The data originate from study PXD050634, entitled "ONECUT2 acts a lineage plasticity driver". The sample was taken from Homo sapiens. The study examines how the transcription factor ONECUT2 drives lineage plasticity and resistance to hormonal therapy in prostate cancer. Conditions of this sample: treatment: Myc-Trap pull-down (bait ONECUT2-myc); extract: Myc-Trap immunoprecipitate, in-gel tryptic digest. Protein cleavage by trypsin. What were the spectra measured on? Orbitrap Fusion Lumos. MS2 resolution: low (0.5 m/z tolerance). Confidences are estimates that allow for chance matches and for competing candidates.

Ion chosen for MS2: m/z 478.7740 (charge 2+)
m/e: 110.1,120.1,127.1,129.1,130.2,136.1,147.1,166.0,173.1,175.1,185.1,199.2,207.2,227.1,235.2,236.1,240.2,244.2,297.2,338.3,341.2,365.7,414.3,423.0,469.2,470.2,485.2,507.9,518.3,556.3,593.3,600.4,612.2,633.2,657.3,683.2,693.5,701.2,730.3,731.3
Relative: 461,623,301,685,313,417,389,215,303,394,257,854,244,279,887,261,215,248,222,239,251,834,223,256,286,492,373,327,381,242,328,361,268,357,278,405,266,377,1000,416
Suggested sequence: ILPDSGGVAK [probable, 85%]
Modified residues: none | Monoisotopic mass: 955.5338 Da | Error: -0.4 ppm | Share of listed intensity explained: 33% | Backbone bonds with an ion: 4 of 9 | Precursor neutral mass: 955.533 Da | Order not fixed by the main ion series: S5-A9
Identified fragments: 147.1 -> y1 +K; 518.3 -> y6; 633.2 -> y7 +D; 730.3 -> y8 +P; 365.7 -> y8^2+; 227.1 -> b2 +IL; 129.1 -> y1-H2O; 199.2 -> a2; 731.3 -> y8 13C